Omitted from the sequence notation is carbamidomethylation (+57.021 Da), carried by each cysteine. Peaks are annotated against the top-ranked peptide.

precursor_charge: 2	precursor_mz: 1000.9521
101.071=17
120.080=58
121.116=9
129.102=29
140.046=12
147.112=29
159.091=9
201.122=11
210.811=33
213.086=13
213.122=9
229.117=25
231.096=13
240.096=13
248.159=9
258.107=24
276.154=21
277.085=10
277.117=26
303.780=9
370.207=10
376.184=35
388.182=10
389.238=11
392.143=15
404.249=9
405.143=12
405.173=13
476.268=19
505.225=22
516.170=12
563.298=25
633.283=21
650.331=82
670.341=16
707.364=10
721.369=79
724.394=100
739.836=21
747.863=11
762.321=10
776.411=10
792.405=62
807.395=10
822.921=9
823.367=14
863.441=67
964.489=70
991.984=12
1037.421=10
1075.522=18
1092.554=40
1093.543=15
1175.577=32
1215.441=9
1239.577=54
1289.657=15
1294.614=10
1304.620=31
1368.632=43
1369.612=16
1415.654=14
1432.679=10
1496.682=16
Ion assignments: 101.071 -> immonium Q, 120.080 -> immonium F, 129.102 -> y1-H2O+, 147.112 -> y1+, 201.122 -> a2+, 229.117 -> b2+, 240.096 -> int. EQ-H2O, 258.107 -> int. EQ, 276.154 -> y2+, 277.085 -> int. EM(+15.99), 277.117 -> int. FE, 376.184 -> b3+, 389.238 -> y3+, 392.143 -> int. DFE, 405.143 -> int. QEM(+15.99), 405.173 -> int. FEQ, 476.268 -> y4+, 505.225 -> b4+, 563.298 -> y5+, 633.283 -> b5+, 650.331 -> y6+, 721.369 -> y7+, 739.836 -> y14-H2O++, 762.321 -> b6+, 792.405 -> y8+, 863.441 -> y9+, 964.489 -> y10+, 1037.421 -> b8+, 1075.522 -> y11-NH3+, 1092.554 -> y11+, 1175.577 -> y12-CH4SO+, 1239.577 -> y12+, 1304.620 -> y13-CH4SO+, 1368.632 -> y13+, 1432.679 -> y14-CH4SO+, 1496.682 -> y14+
Peptide: LDFEQEM(+15.99)QTAAASSSLEK
Confidence: 99%
Modified residues: oxidation on M7
Formula: C83H133N21O34S
Calculated mass: 1999.9045 Da
Error: -7.4 ppm
Explained intensity: 72%
Backbone bonds with an ion: 16 of 17
Neutral mass: 1999.890 Da

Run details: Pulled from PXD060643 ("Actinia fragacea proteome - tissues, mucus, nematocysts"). Sampled organism(s): Actinia fragacea. Experimental condition: extract: SDT buffer protein extract, trypsin digest. Digestion: trypsin. Instrument: Q Exactive HF (fragmentation by HCD).